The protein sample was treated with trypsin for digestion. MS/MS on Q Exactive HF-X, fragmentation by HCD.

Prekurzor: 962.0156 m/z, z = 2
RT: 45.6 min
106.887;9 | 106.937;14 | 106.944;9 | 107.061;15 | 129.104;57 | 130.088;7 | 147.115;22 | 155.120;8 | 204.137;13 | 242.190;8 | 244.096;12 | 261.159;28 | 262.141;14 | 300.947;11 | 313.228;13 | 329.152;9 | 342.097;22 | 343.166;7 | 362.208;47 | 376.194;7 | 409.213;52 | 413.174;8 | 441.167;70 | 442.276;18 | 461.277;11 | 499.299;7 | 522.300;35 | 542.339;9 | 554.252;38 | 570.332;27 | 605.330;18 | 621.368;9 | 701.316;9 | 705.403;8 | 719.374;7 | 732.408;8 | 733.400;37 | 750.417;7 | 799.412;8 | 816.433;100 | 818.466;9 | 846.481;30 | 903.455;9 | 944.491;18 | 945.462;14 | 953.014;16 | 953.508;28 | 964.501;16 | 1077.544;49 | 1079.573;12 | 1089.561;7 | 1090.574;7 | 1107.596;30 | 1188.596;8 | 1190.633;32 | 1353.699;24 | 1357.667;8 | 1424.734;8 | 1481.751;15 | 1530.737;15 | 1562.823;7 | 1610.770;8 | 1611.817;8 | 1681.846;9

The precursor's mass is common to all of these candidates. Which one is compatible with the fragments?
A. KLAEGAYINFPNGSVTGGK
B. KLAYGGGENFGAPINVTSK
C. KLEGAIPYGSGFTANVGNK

A.

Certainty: 0.99
Interpreted peaks: 816.43 y9; 129.10 y1-H2O; 1077.54 y11; 362.21 y4; 733.40 b7; 1190.63 y12; 1107.60 b10; 846.48 b8; 261.16 y3; 953.51 precursor-NH3²⁺; 570.33 b6; 1353.70 y13; 147.12 y1; 442.28 b4; 605.33 y7; 953.01 precursor-H2O²⁺; 1481.75 y15; 204.14 y2; 313.23 b3; 461.28 y5; 542.34 a6; 329.15 internal AEGA; 1681.85 y17; 799.41 y9-NH3; 242.19 b2; 705.40 a7; 1424.73 y14; 1090.57 b10-NH3; 719.37 y8; 130.09 y1-NH3; 499.30 b5